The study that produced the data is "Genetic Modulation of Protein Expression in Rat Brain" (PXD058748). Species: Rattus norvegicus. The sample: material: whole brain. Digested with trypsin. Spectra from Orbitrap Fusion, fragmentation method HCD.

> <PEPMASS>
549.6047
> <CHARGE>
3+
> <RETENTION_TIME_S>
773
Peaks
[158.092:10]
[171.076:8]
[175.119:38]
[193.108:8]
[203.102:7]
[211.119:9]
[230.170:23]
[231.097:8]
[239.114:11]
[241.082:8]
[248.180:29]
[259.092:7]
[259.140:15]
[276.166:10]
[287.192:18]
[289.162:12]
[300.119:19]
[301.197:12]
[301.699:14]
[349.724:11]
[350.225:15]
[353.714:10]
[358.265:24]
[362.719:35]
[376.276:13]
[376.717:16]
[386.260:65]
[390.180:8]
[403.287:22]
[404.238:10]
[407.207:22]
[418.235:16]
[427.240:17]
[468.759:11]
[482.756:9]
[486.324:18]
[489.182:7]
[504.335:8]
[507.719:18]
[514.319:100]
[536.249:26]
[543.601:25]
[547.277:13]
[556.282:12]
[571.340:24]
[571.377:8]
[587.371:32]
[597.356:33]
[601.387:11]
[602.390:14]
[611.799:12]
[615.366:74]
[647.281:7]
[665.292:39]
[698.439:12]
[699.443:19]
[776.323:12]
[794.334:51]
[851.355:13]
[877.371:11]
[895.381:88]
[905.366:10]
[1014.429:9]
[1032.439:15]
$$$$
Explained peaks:
- 175.119: y1
- 276.166: y2
- 407.207: y3
- 536.249: y4
- 665.292: y5
- 794.334: y6
- 895.381: y7
- 1032.439: y8
- 287.192: b1
- 386.260: b2
- 514.319: b3
- 615.366: b4
- 376.717: b5^2+
- 427.240: b6^2+
- 556.282: b8^2+
- 158.092: y1-17
- 259.140: y2-17
- 390.180: y3-17
- 647.281: y5-18
- 776.323: y6-18
- 877.371: y7-18
- 1014.429: y8-18
- 507.719: y8-18^2+
- 597.356: b4-18
- 418.235: b6-18^2+
- 482.756: b7-18^2+
- 547.277: b8-18^2+
- 611.799: b9-18^2+
- 358.265: a2
- 486.324: a3
- 587.371: a4
- 543.601: p-18^3+
- 203.102: internal TE-28
- 211.119: internal TH-28
- 231.097: internal TE
- 239.114: internal TH
- 241.082: internal EE-18
- 259.092: internal EE
- 489.182: internal TEEE
- 230.170: whole tag
Putative IDs:
1. [TMT6plex]-GVQTHTEEEMTR (very high, 99%)
Molecular formula: C64[13C]4H112N19[15N]O25S | Share of listed intensity explained: 73% | Bonds covered: 11 of 11 | Precursor neutral mass: 1645.792 Da | Order not shown by the fragments: none